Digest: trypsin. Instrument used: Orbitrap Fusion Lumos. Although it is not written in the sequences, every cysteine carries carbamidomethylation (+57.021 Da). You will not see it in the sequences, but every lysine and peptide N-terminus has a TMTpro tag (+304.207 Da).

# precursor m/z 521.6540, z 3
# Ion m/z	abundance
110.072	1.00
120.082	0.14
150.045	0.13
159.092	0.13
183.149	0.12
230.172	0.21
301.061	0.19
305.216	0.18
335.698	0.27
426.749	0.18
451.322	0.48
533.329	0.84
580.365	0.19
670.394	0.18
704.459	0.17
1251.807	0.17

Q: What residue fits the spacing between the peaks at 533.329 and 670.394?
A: Spacing 137.065 -> histidine (H), residue mass 137.059.

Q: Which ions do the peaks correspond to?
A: H immonium 110.072; cleaved tag 305.216; b3²⁺ 335.698; b5-H2O²⁺ 426.749; y1 451.322; b2 533.329; y2 580.365; b3 670.394

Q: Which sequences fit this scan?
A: IDHLSIEK (probable, 95%)

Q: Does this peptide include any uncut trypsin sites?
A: The peptide contains none.